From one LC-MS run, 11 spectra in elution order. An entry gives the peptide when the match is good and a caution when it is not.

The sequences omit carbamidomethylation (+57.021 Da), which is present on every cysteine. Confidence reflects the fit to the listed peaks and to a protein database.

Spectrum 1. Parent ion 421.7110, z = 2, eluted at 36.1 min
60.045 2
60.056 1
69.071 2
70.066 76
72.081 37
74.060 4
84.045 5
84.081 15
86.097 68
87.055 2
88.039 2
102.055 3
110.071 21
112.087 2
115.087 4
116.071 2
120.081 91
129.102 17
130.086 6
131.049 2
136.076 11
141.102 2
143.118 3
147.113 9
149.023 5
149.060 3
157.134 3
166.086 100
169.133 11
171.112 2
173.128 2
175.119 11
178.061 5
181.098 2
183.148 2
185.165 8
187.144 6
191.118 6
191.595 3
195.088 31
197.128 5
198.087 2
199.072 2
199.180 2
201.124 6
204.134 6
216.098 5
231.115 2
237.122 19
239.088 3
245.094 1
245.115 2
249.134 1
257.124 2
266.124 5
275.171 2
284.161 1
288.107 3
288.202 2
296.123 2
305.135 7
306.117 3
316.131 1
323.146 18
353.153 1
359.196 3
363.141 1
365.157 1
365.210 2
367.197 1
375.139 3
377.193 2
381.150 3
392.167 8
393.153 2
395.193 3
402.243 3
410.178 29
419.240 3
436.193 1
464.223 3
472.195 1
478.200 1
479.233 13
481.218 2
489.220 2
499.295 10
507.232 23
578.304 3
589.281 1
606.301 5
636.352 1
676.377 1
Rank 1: GHQSPVAF (confidence 98%)
Peak labels:
166.086  y1
237.122  y2
195.088  b2
323.146  b3
410.178  b4
507.232  b5
606.301  b6
305.135  b3-18
306.117  b3-17
392.167  b4-18
393.153  b4-17
489.220  b5-18
245.115  b5-18^2
479.233  a5
578.304  a6
143.118  int. VA-28
169.133  int. PV-28
171.112  int. VA
197.128  int. PV
198.087  int. QS-18
216.098  int. QS
266.124  int. HQ
284.161  int. SPV
60.045  imm. S
70.066  imm. P
72.081  imm. V
84.045  imm. Q-17
110.071  imm. H
120.081  imm. F

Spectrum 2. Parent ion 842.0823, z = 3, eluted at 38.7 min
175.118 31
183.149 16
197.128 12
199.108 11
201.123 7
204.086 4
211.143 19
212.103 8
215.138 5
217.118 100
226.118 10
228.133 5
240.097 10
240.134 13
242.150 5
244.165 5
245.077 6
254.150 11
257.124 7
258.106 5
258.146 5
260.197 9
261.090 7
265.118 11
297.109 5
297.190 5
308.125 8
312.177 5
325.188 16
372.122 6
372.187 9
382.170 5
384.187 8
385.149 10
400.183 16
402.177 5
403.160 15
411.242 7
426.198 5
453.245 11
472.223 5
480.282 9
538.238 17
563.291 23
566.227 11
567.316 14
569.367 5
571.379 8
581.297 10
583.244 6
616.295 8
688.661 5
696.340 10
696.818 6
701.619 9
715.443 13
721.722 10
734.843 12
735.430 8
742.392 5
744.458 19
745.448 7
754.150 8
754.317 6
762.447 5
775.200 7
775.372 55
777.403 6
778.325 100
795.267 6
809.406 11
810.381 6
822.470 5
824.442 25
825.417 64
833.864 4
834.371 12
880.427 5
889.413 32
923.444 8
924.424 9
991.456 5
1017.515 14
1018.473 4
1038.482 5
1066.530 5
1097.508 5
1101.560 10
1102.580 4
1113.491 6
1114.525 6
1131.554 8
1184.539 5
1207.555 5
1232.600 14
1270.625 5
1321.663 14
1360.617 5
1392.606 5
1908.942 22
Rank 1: IPVGAQ(deam)QNNDGNKKPGSTTPSTNPT (confidence 45%); or IPVGAQQN(deam)NDGNKKPGSTTPSTNPT (confidence 20%); or IPVGAQQNN(deam)DGNKKPGSTTPSTNPT (confidence 5%)
Peak labels under the best match:
217.118  y2
616.295  y6
211.143  b2
567.316  b6
809.406  b8
923.444  b9
1038.482  b10
1908.942  b19
199.108  y2-18
183.149  a2

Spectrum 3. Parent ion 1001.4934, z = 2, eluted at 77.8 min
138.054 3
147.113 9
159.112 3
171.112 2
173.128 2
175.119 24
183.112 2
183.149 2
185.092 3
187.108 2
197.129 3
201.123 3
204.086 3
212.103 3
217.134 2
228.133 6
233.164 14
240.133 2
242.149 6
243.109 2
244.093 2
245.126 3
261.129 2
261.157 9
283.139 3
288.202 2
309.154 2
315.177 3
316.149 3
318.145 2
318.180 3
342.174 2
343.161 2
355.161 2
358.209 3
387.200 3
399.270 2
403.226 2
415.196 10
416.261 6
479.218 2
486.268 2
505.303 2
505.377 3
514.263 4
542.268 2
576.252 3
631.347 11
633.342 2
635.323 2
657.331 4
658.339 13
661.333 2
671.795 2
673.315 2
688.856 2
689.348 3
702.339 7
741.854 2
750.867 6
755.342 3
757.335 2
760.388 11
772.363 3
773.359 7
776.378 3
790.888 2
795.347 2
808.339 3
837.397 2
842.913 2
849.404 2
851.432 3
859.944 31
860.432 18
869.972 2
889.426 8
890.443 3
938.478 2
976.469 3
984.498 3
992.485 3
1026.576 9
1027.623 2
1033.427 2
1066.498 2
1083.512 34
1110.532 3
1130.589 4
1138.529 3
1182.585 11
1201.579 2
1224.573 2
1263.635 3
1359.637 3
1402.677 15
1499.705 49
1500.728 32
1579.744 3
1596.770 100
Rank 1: FIGSPPGYVGHEEGGQLTR isolated at M+1 (confidence 99%)
Peak labels:
175.119  y1
631.347  y6
760.388  y7
889.426  y8
1083.512  y10
542.268  y10^2
1182.585  y11
673.315  y12^2
1402.677  y13
1499.705  y14
1596.770  y15
261.157  b2
318.180  b3
1066.498  y10-17
741.854  y14-17^2
1579.744  y15-17
387.200  b4-18
233.164  a2
992.485  precursor-17^2
171.112  int. IG
185.092  int. SP
242.149  int. QL
243.109  int. GGQ
244.093  int. EGG
318.145  int. PGY
415.196  int. PPGY
514.263  int. PPGYV

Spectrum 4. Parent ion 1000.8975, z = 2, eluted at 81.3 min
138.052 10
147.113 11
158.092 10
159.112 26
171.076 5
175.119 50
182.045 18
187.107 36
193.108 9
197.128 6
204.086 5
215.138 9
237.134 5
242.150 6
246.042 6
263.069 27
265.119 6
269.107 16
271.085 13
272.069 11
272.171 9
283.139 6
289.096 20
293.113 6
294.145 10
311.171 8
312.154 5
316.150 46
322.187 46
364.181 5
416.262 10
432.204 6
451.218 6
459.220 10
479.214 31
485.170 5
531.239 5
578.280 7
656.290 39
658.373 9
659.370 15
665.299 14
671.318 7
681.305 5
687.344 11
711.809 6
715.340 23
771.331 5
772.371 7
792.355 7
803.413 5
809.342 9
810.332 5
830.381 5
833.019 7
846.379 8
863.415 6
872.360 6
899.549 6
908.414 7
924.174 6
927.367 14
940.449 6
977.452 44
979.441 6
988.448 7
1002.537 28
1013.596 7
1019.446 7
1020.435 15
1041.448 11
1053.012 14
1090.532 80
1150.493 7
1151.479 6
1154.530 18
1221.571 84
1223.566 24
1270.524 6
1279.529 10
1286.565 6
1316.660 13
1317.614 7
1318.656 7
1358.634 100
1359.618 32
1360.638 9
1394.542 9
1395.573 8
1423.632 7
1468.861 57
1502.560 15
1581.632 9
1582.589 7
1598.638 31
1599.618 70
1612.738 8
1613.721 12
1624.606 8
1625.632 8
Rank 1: DM(ox)ITEDEMFTDSHCPR isolated at M+1 (confidence 90%)
Peak labels:
175.119  y1
272.171  y2
432.204  y3
656.290  y5
771.331  y6
872.360  y7
1019.446  y8
1150.493  y9
1279.529  y10
1394.542  y11
1624.606  y13
263.069  b2
158.092  y1-17
312.154  b3-64

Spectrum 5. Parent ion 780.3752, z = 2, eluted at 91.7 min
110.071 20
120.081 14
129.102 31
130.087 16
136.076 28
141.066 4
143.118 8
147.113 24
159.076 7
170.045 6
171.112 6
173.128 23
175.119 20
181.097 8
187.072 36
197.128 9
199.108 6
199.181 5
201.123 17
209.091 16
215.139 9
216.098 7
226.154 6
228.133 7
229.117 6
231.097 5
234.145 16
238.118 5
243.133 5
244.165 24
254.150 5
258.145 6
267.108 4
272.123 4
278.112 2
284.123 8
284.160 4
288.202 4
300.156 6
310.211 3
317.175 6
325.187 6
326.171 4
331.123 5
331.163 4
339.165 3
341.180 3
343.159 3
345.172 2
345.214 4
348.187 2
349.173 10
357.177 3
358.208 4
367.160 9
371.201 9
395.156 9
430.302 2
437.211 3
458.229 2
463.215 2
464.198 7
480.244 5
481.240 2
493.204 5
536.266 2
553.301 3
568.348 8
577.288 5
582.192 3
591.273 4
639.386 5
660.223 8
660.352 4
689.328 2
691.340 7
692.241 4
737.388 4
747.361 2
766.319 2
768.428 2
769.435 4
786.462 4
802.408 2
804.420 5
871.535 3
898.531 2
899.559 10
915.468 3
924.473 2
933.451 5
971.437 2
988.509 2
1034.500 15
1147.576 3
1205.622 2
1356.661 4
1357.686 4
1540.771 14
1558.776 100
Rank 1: EPGEITELNLDN(deam)SK (confidence 95%)
Peak labels:
147.113  y1
234.145  y2
349.173  y3
464.198  y4
577.288  y5
804.420  y7
933.451  y8
1034.500  y9
1147.576  y10
284.123  b3
129.102  y1-18
130.087  y1-17
331.163  y3-18
458.229  y8-18^2
209.091  b2-18
395.156  b4-18
199.108  a2

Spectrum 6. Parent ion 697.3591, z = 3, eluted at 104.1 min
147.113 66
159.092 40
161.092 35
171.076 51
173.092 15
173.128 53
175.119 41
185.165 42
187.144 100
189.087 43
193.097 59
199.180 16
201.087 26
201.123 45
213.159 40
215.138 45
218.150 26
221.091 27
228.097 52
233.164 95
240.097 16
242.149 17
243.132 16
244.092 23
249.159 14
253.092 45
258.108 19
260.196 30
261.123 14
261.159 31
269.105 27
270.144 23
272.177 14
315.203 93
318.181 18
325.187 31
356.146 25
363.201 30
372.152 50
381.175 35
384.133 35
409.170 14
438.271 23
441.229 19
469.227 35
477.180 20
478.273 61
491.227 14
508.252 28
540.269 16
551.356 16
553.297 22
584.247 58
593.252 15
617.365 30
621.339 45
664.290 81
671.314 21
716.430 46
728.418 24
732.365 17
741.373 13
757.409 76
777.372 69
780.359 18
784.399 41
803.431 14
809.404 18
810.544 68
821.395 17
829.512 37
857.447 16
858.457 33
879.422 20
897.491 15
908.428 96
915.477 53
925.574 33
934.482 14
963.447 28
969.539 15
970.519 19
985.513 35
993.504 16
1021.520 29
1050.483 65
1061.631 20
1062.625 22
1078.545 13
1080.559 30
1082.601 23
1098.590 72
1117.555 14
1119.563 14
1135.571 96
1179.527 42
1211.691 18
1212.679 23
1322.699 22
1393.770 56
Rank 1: STGYVNEQILQEHIYPAK (confidence 99%)
Peak labels:
147.113  y1
218.150  y2
315.203  y3
478.273  y4
728.418  y6
857.447  y7
985.513  y8
1098.590  y9
1211.691  y10
189.087  b2
409.170  b4
201.123  y2-17
1322.699  y11-17
993.504  y17-17^2
171.076  b2-18
228.097  b3-18
879.422  b15-18^2
161.092  a2
381.175  a4
372.152  int. NEQ
508.252  int. LQEH

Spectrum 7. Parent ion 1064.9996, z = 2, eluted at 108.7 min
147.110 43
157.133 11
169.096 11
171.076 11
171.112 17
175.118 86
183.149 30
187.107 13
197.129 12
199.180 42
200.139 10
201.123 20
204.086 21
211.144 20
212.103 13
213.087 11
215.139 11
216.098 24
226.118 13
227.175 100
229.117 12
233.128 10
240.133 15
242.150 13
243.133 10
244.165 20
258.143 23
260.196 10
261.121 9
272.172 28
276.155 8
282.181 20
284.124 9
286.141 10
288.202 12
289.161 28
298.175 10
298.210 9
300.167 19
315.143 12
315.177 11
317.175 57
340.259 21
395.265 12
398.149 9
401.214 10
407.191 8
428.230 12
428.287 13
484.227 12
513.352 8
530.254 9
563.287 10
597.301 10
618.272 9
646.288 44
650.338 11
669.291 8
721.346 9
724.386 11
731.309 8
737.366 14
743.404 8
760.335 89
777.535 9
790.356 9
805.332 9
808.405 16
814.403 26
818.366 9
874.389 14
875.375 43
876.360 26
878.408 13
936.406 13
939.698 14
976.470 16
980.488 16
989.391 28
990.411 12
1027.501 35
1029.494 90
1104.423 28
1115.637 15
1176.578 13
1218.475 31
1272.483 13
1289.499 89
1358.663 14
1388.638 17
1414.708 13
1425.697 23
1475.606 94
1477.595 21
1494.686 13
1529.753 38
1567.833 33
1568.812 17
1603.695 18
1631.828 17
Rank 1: LIIWQSVANN(deam)DNNNNENR (confidence 95%)
Peak labels:
175.118  y1
289.161  y2
646.288  y5
760.335  y6
874.389  y7
989.391  y8
1104.423  y9
1218.475  y10
1289.499  y11
1475.606  y13
1603.695  y14
227.175  b2
340.259  b3
1272.483  y11-17
199.180  a2
240.133  int. SVA-18
258.143  int. SVA
428.230  int. IWQ

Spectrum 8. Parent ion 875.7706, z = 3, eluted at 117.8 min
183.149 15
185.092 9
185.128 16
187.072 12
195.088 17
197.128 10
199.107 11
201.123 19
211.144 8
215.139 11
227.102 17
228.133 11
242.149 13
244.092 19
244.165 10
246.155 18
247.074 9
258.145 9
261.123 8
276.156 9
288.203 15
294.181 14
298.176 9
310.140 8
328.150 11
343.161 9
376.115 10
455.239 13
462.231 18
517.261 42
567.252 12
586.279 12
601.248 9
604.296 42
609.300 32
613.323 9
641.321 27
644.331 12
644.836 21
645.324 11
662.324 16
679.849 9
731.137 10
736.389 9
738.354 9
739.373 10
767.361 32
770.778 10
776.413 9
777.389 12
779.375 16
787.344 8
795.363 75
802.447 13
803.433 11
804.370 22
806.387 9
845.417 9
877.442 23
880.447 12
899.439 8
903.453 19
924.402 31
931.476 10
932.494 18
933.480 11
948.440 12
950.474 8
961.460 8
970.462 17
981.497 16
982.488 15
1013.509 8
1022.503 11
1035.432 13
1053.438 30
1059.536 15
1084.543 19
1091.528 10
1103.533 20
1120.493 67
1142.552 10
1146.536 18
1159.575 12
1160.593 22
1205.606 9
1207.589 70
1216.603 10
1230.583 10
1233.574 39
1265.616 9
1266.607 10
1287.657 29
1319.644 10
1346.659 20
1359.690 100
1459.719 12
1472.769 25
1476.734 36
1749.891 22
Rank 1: GHEDKIPISIDNVPETIYSPSN(deam)AK (confidence 65%)
Peak labels:
517.261  y5
604.296  y6
767.361  y7
880.447  y8
981.497  y9
1207.589  y11
195.088  b2
567.252  b5
777.389  b7
1205.606  b11
1319.644  b12
201.123  y2-17
586.279  y6-18
644.836  y12-18^2
645.324  y12-17^2
662.324  b6-18
298.176  int. PIS
310.140  int. PET-18
328.150  int. PET
343.161  int. IDN

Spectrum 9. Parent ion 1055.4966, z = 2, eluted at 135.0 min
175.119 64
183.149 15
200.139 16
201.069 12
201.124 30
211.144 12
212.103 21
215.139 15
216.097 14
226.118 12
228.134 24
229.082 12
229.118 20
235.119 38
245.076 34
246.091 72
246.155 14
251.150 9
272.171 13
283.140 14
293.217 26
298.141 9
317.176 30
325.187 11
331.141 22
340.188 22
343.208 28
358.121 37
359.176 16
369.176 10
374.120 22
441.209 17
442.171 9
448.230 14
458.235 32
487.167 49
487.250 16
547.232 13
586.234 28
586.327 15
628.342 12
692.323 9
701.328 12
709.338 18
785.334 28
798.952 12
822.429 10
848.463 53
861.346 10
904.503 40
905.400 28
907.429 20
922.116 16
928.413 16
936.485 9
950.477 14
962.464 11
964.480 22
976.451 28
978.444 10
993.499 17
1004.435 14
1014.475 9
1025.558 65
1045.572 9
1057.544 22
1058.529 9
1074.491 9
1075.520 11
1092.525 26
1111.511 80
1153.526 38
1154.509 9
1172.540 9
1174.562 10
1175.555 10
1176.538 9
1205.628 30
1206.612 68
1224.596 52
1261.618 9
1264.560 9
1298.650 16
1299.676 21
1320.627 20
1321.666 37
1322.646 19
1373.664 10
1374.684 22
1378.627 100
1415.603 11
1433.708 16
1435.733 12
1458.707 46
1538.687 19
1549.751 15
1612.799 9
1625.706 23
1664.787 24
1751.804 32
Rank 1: MNLSDDIDLEDYVARPDK isolated at M+1 (confidence 80%)
Peak labels:
586.327  y5
848.463  y7
1092.525  y9
1205.628  y10
1320.627  y11
1433.708  y12
246.091  b2
359.176  b3
1075.520  y9-17

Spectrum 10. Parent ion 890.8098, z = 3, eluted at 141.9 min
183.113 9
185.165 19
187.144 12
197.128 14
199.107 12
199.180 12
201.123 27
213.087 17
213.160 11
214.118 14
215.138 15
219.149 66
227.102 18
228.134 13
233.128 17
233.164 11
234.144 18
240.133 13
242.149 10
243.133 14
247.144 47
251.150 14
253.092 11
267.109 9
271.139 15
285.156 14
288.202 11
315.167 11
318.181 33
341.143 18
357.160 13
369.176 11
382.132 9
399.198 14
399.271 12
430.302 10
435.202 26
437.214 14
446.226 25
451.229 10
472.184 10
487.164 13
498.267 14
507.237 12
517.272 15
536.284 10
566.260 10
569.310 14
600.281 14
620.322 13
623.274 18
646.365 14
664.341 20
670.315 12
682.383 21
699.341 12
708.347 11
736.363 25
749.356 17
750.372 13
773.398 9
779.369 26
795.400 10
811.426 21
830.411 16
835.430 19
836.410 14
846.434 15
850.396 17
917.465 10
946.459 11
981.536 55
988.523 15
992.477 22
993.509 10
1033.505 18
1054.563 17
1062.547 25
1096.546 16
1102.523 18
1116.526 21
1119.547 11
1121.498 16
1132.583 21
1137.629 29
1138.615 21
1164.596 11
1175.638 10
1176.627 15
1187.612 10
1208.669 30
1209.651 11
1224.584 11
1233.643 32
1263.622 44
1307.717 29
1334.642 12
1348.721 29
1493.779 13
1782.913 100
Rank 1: FVAAQFKPENMVVAGVGIEHDALVK isolated at M+1 (confidence 99%)
Peak labels:
430.302  y4
682.383  y6
811.426  y7
981.536  y9
1137.629  y11
569.310  y11^2
1208.669  y12
1307.717  y13
1176.627  y22^2
247.144  b2
318.181  b3
517.272  b5
664.341  b6
1132.583  b10
1263.622  b11
795.400  b15^2
219.149  a2
214.118  int. GVG
228.134  int. VAG
242.149  int. VAA
271.139  int. AAQ
285.156  int. AGVG
341.143  int. PEN
382.132  int. EHD
437.214  int. GIEH
472.184  int. PENM

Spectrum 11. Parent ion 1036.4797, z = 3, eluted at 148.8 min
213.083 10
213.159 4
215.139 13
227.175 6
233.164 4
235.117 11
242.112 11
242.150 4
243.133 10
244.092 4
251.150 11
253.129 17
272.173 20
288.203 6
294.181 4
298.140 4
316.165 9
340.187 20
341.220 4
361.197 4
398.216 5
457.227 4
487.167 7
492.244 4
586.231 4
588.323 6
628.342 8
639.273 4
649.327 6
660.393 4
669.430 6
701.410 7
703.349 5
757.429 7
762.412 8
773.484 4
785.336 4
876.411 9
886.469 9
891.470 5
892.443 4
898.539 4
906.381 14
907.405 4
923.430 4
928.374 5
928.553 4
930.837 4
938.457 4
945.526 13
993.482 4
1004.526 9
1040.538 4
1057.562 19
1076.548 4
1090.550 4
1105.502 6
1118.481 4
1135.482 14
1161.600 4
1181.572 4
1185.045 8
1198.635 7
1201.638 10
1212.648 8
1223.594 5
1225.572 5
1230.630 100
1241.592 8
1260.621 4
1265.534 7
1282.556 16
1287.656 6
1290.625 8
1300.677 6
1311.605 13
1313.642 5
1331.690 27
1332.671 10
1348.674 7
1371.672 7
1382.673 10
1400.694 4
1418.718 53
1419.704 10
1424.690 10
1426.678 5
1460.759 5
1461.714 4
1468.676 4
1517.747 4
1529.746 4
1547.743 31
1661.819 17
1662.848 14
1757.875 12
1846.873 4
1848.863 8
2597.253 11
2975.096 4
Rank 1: VSFLDIM(ox)EGNHGESNCDKENLINIWR isolated at M+1 (confidence 30%); or VSFLDIM(ox)EGN(deam)HGESNCDKENLINIWR (confidence 30%); or VSFLDIM(ox)EGNHGESN(deam)CDKENLINIWR (confidence 20%)
Peak labels under the best match:
361.197  y2
588.323  y4
701.410  y5
928.553  y7
1057.562  y8
1300.677  y10
1460.759  y11
1661.819  y13
1040.538  y8-17
316.165  b3-18
1105.502  b10-17
1468.676  b14-64

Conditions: The biological source of the sample is Schistosoma mansoni. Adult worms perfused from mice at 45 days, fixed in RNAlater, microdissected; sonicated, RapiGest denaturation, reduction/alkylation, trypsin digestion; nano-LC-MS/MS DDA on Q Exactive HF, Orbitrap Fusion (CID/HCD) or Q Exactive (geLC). Conditions of this sample: material: male head; time: adult, 45 days after mouse infection; sex: male. Digestion was done with trypsin.